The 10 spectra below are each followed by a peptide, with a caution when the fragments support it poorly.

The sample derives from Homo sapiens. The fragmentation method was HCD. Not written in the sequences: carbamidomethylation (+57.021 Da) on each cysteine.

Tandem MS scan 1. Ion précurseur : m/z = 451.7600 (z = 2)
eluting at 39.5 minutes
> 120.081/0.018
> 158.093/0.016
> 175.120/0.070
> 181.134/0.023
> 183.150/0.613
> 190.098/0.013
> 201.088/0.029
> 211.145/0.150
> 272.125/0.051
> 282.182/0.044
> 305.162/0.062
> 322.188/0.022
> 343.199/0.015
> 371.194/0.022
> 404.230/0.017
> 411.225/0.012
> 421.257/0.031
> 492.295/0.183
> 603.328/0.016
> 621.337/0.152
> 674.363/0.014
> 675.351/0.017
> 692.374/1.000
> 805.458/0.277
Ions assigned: {"175.120": "y1", "322.188": "y2", "421.257": "y3", "492.295": "y4", "621.337": "y5", "692.374": "y6", "805.458": "y7", "211.145": "b2", "282.182": "b3", "411.225": "b4", "158.093": "y1-NH3", "305.162": "y2-NH3", "404.230": "y3-NH3", "603.328": "y5-H2O", "674.363": "y6-H2O", "675.351": "y6-NH3", "183.150": "a2", "201.088": "internal-AE", "272.125": "internal-AEA", "371.194": "internal-AEAV", "120.081": "immonium F"}
Plausible peptides:
- PIAEAVFR (prob. 99%)
Mods: none
Chemical formula: C42H67N11O11
Protein: Low molecular weight phosphotyrosine protein phosphatase (ACP1, P24666)
Measured neutral mass: 901.505 Da

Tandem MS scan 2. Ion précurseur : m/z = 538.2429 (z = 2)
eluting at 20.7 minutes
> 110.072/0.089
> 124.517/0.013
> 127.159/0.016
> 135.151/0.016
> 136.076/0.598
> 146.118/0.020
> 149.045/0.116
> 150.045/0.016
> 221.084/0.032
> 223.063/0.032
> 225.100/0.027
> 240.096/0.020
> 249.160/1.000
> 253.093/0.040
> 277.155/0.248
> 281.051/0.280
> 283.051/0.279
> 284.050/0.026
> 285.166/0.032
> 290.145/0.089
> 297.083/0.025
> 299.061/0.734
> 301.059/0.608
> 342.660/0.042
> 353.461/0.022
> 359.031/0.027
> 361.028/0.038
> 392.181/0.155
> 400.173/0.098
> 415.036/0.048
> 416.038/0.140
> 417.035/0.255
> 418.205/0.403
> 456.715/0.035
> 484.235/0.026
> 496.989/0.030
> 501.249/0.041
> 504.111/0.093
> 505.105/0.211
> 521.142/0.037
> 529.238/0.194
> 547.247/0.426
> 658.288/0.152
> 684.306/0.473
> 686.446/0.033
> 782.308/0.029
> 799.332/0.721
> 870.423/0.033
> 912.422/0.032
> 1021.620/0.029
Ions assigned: {"290.145": "y2", "418.205": "y3", "547.247": "y4", "684.306": "y5", "342.660": "y5 2+", "799.332": "y6", "400.173": "y6 2+", "912.422": "y7", "456.715": "y7 2+", "277.155": "b2", "392.181": "b3", "529.238": "b4", "658.288": "b5", "782.308": "y6-NH3", "249.160": "a2", "501.249": "a4", "225.100": "internal-DH-CO", "253.093": "internal-DH", "285.166": "internal-QR", "110.072": "immonium H", "136.076": "immonium Y"}
Plausible peptides:
- YLDHEQRD (prob. 99%)
Mods: none
Chemical formula: C45H66N14O17
Protein: Serine/threonine-protein phosphatase 2A regulatory subunit B'' subunit alpha (PPP2R3A, Q06190)
Measured neutral mass: 1074.471 Da

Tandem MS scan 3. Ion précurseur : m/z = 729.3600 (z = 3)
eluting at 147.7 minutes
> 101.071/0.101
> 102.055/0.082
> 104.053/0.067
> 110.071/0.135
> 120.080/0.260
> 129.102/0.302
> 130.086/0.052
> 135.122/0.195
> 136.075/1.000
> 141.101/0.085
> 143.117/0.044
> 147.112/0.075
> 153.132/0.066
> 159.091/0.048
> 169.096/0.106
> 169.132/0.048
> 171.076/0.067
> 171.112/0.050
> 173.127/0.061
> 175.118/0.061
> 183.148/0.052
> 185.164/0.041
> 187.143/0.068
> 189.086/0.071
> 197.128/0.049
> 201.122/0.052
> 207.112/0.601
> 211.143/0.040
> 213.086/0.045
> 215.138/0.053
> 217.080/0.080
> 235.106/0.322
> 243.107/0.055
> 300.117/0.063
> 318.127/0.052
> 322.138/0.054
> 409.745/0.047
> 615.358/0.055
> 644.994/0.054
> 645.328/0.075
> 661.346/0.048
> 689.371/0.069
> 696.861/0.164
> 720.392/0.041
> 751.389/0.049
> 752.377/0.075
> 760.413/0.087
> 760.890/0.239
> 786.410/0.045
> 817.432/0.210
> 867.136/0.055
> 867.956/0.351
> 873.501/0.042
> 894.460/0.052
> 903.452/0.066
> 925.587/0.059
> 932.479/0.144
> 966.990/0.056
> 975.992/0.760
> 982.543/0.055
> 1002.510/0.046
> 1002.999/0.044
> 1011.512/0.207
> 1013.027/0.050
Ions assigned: {"661.346": "y11 2+", "696.861": "y12 2+", "760.890": "y13 2+", "817.432": "y14 2+", "867.956": "y15 2+", "932.479": "y16 2+", "975.992": "y17 2+", "1011.512": "y18 2+", "235.106": "b2", "322.138": "b3", "1002.510": "b18 2+", "752.377": "y13-NH3 2+", "966.990": "y17-H2O 2+", "1002.999": "y18-NH3 2+", "207.112": "a2", "143.117": "internal-LG-CO", "171.112": "internal-LG", "187.143": "internal-TL-CO", "189.086": "internal-SE-CO", "197.128": "internal-TL-H2O", "215.138": "internal-TL", "217.080": "internal-SE", "300.117": "internal-SET-H2O", "318.127": "internal-SET", "101.071": "immonium Q", "102.055": "immonium E", "136.075": "immonium Y"}
Plausible peptides:
- YASETLQAQSEEARRLLGY picked at isotope +1 (prob. 90%)
Mods: none
Chemical formula: C94H149N27O33
Protein: Pre-mRNA-splicing factor ISY1 homolog (ISY1, Q9ULR0)
Measured neutral mass: 2185.058 Da (M+1 peak)

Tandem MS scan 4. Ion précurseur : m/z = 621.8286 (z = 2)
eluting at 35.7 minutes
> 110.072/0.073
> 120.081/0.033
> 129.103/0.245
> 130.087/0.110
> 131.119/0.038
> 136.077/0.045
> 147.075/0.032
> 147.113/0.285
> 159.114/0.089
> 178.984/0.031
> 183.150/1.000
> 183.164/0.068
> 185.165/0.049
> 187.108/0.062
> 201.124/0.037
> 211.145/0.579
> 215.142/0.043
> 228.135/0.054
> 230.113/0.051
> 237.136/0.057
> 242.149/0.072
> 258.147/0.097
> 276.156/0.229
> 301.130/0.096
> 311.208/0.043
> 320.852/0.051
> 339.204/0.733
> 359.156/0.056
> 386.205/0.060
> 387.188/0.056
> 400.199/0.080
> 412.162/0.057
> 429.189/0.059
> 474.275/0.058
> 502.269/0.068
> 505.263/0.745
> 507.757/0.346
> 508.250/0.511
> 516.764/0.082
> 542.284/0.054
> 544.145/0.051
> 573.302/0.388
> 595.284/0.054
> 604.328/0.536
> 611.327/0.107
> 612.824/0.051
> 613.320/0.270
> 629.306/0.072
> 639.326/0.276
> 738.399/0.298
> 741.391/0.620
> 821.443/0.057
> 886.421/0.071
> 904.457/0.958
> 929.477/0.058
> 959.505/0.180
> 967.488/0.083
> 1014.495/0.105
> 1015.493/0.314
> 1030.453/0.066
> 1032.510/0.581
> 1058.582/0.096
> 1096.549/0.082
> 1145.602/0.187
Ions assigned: {"147.113": "y1", "276.156": "y2", "505.263": "y4", "604.328": "y5", "741.391": "y6", "904.457": "y7", "1032.510": "y8", "516.764": "y8 2+", "1145.602": "y9", "573.302": "y9 2+", "211.145": "b2", "339.204": "b3", "502.269": "b4", "639.326": "b5", "738.399": "b6", "967.488": "b8", "1096.549": "b9", "129.103": "y1-H2O", "130.087": "y1-NH3", "258.147": "y2-H2O", "386.205": "y3-H2O", "387.188": "y3-NH3", "1014.495": "y8-H2O", "1015.493": "y8-NH3", "507.757": "y8-H2O 2+", "508.250": "y8-NH3 2+", "821.443": "b7-H2O", "183.150": "a2", "311.208": "a3", "474.275": "a4", "612.824": "p-H2O 2+", "613.320": "p-NH3 2+", "201.124": "internal-VT", "230.113": "internal-TQ", "237.136": "internal-HV", "242.149": "internal-LQ", "301.130": "internal-YH", "359.156": "internal-TQE", "400.199": "internal-YHV", "429.189": "internal-QYH", "110.072": "immonium H", "136.077": "immonium Y"}
Plausible peptides:
- PLQYHVTQEK (prob. 99%)
Mods: none
Chemical formula: C56H87N15O17
Protein: Methionine-R-sulfoxide reductase B3 (MSRB3, Q8IXL7)
Measured neutral mass: 1241.643 Da

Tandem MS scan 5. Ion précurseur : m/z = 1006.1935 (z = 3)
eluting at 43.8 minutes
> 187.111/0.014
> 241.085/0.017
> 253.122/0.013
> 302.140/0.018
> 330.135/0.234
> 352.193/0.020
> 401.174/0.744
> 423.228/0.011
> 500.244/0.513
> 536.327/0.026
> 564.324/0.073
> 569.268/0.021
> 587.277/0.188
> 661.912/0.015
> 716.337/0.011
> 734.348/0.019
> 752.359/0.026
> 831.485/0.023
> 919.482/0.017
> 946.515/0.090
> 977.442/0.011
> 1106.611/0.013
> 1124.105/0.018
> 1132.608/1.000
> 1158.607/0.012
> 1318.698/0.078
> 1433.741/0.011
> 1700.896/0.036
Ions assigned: {"1106.611": "y10", "1318.698": "y12", "1132.608": "y21 2+"}
Plausible peptides:
- NAPVNTRLAIEHPAVDPDVGINGVQTYR (prob. 45%)
Measured neutral mass: 3015.559 Da

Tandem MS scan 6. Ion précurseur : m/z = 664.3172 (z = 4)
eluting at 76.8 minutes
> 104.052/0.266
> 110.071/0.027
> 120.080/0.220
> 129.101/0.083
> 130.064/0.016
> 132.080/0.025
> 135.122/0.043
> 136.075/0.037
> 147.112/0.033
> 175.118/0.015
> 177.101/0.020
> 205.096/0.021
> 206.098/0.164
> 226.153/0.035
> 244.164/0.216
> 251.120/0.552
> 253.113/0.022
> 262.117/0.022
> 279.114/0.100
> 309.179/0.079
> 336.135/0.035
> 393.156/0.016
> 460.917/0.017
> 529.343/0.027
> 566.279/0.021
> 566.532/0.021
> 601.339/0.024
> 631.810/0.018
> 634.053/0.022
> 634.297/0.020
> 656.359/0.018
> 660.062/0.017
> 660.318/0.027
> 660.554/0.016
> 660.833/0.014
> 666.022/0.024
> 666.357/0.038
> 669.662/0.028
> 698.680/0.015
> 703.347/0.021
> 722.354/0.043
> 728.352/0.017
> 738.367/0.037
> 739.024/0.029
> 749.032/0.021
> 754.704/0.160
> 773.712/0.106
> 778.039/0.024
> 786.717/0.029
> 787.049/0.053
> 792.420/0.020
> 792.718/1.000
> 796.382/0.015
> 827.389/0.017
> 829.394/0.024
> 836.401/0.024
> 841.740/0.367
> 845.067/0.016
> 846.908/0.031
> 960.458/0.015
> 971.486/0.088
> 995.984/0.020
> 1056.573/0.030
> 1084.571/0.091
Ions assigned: {"728.352": "y6", "829.394": "y7", "846.908": "y15 2+", "669.662": "y18 3+", "703.347": "y19 3+", "722.354": "y20 3+", "754.704": "y21 3+", "773.712": "y22 3+", "792.718": "y23 3+", "841.740": "y24 3+", "279.114": "b2", "336.135": "b3", "393.156": "b4", "251.120": "a2", "660.062": "p-NH3 4+", "177.101": "internal-FG-CO", "205.096": "internal-FG", "262.117": "internal-FGG", "104.052": "immonium M", "120.080": "immonium F", "136.075": "immonium Y", "660.318": "p-NH3 4+ iso1"}
Plausible peptides:
- MFGGPGTASRPSSSRSYVTTSTRTY (prob. 90%)
Mods: none
Chemical formula: C112H176N34O39S
Protein: Vimentin (VIM, P08670)
Measured neutral mass: 2653.240 Da

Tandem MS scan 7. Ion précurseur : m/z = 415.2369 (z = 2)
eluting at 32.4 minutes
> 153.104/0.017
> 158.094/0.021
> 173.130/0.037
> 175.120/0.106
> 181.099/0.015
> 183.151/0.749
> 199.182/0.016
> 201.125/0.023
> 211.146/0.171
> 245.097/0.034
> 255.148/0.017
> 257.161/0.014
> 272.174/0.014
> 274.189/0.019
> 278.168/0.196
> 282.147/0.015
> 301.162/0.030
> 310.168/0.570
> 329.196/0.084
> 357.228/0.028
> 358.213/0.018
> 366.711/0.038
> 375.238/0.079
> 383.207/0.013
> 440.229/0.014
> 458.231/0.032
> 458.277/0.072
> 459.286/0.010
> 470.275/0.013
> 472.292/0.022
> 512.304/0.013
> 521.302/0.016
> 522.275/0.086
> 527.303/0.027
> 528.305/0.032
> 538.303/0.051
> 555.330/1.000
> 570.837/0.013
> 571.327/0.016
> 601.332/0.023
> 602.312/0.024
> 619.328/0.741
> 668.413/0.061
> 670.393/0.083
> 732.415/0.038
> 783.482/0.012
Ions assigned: {"175.120": "y1", "274.189": "y2", "375.238": "y3", "522.275": "y4", "619.328": "y5", "310.168": "y5 2+", "732.415": "y6", "366.711": "y6 2+", "211.146": "b2", "158.094": "y1-NH3", "257.161": "y2-NH3", "357.228": "y3-H2O", "358.213": "y3-NH3", "458.277": "y4-CH4SO", "555.330": "y5-CH4SO", "278.168": "y5-CH4SO 2+", "301.162": "y5-H2O 2+", "668.413": "y6-CH4SO", "183.151": "a2", "173.130": "internal-TV-CO", "201.125": "internal-TV", "245.097": "internal-PM(+15.99)"}
Plausible peptides:
- PLPM(+15.99)TVR (prob. 99%)
Mods: oxidation on M4
Chemical formula: C36H64N10O10S
Measured neutral mass: 828.459 Da

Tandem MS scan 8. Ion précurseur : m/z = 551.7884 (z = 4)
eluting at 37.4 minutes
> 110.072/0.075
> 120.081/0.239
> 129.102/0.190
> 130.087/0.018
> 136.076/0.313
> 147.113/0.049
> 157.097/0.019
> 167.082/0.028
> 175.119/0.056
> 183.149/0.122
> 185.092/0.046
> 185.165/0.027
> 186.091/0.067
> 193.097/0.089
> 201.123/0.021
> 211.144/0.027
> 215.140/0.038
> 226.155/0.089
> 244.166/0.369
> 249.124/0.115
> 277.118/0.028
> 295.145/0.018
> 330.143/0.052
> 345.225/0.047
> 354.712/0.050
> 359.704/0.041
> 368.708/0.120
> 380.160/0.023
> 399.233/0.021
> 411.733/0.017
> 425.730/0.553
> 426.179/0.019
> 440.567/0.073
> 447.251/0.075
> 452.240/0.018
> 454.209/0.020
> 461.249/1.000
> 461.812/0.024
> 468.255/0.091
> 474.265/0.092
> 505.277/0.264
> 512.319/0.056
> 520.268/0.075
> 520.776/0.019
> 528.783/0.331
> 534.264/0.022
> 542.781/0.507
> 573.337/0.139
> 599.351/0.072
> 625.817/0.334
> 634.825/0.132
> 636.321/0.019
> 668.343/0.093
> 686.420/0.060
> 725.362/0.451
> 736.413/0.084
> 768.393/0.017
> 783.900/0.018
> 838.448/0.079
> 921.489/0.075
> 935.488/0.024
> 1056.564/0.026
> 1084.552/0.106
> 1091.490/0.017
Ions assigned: {"147.113": "y1", "244.166": "y2", "505.277": "y5", "668.343": "y6", "725.362": "y7", "838.448": "y8", "935.488": "y9", "468.255": "y9 2+", "399.233": "b3", "512.319": "b4", "599.351": "b5", "736.413": "b6", "368.708": "b6 2+", "425.730": "b7 2+", "921.489": "b8", "461.249": "b8 2+", "1084.552": "b9", "542.781": "b9 2+", "634.825": "b11 2+", "768.393": "b14 2+", "129.102": "y1-H2O", "130.087": "y1-NH3", "226.155": "y2-H2O", "359.704": "b6-H2O 2+", "452.240": "b8-H2O 2+", "534.264": "b9-NH3 2+", "625.817": "b11-H2O 2+", "1056.564": "a9", "157.097": "internal-PS-CO", "167.082": "internal-PS-H2O", "183.149": "internal-PL-CO", "185.092": "internal-PS", "201.123": "internal-IS", "211.144": "internal-PL", "110.072": "immonium H", "120.081": "immonium F", "136.076": "immonium Y"}
Plausible peptides:
- REIISHNAYPSPLGYGGFPK picked at isotope +1 (prob. 90%)
Mods: none
Chemical formula: C102H151N27O28
Protein: Methionine aminopeptidase 1D, mitochondrial (METAP1D, Q6UB28)
Measured neutral mass: 2203.124 Da (M+1 peak)

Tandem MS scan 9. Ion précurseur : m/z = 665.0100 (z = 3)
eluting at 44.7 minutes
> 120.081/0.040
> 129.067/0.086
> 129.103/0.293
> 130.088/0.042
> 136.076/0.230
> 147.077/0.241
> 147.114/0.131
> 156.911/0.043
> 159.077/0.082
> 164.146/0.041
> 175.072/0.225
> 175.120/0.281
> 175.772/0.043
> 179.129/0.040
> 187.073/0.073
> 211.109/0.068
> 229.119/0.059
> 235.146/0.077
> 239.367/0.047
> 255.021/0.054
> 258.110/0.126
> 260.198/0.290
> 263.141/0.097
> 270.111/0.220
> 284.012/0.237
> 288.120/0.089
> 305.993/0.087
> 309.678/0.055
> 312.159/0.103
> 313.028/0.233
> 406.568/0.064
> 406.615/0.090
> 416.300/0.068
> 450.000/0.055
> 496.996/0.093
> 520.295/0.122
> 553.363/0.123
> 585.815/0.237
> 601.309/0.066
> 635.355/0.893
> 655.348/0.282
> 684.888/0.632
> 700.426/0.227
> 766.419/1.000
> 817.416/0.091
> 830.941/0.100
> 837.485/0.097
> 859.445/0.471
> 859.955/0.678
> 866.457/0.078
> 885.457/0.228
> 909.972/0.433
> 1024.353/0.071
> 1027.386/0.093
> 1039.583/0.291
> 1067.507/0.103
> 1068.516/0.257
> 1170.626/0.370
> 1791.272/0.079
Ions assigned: {"175.120": "y1", "416.300": "y3", "553.363": "y4", "700.426": "y5", "837.485": "y6", "1039.583": "y8", "520.295": "y8 2+", "1170.626": "y9", "585.815": "y9 2+", "635.355": "y10 2+", "684.888": "y11 2+", "766.419": "y12 2+", "830.941": "y13 2+", "859.445": "y14 2+", "909.972": "y15 2+", "175.072": "b2", "258.110": "b3-H2O", "147.077": "a2", "159.077": "internal-TG", "187.073": "internal-GE", "235.146": "internal-YV-CO", "263.141": "internal-YV", "270.111": "internal-TGE-H2O", "288.120": "internal-TGE", "120.081": "immonium F", "136.076": "immonium Y"}
Plausible peptides:
- SSTGEYVVMTTHFHLKR (prob. 99%)
Mods: none
Chemical formula: C88H137N25O26S
Measured neutral mass: 1992.008 Da

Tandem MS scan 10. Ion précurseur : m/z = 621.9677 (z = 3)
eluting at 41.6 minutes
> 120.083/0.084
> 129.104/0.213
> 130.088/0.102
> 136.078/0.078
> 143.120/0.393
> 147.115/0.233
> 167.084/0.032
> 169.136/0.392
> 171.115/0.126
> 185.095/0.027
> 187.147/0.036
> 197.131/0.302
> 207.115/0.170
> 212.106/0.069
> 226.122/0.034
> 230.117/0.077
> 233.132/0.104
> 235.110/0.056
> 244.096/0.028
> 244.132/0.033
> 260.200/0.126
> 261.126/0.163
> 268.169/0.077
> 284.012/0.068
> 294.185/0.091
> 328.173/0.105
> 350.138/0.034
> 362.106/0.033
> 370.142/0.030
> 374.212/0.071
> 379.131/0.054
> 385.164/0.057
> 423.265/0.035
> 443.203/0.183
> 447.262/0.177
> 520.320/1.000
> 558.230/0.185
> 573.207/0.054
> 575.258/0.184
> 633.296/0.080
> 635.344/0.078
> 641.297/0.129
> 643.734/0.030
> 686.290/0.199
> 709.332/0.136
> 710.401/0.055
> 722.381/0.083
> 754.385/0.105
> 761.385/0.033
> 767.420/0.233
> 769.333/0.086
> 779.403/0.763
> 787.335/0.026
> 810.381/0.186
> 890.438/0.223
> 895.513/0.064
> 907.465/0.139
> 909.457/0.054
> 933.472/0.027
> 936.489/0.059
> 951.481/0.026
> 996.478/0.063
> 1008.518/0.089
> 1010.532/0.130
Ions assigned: {"147.115": "y1", "260.200": "y2", "423.265": "y3", "520.320": "y4", "635.344": "y5", "722.381": "y6", "779.403": "y7", "907.465": "y8", "1008.518": "y9", "171.115": "b2", "268.169": "b3", "129.104": "y1-H2O", "130.088": "y1-NH3", "890.438": "y8-NH3", "143.120": "a2", "169.136": "internal-PV-CO", "197.131": "internal-PV", "212.106": "internal-QT-H2O", "230.117": "internal-QT", "233.132": "internal-PY-CO", "244.096": "internal-DQ", "261.126": "internal-PY", "328.173": "internal-PVM", "362.106": "internal-MDD", "374.212": "internal-PYI", "443.203": "internal-PVMD", "558.230": "internal-PVMDD", "686.290": "internal-PVMDDQ", "136.078": "immonium Y"}
Plausible peptides:
- GLPVMDDQTQGSDPYIK (prob. 99%)
Mods: none
Chemical formula: C80H126N20O29S
Protein: Synaptotagmin-11 (SYT11, Q9BT88)
Measured neutral mass: 1862.881 Da